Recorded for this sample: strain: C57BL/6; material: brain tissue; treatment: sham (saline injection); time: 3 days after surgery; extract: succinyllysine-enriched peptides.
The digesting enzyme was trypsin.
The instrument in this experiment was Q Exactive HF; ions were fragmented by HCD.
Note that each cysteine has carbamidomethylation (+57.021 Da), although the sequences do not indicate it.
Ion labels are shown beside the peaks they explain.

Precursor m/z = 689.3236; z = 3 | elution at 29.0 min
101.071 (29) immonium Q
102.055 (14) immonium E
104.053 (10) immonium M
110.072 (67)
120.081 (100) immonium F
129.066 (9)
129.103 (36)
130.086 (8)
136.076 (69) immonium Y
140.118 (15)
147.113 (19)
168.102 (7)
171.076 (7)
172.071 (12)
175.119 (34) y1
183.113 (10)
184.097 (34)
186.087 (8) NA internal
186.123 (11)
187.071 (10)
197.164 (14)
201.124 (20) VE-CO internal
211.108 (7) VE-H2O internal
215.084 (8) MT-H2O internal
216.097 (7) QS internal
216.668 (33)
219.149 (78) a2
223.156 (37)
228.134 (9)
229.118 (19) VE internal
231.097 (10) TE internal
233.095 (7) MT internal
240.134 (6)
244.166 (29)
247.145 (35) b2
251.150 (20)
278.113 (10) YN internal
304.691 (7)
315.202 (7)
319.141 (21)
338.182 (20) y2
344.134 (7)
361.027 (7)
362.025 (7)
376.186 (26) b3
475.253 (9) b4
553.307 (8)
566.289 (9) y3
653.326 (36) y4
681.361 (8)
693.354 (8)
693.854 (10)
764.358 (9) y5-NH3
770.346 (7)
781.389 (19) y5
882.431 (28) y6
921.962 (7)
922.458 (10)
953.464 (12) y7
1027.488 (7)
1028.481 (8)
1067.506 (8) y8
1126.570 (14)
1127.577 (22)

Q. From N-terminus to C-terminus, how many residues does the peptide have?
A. Length: 16 residues.

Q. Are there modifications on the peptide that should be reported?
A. Yes, namely succinylation on K14.

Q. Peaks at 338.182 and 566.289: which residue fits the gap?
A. The interval measures 228.107 and matches lysine (K) with succinylation, residue mass 228.111.

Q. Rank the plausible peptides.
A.
1) FVEVMTEYNATQSK[Succinyl]YR (prob. 99%)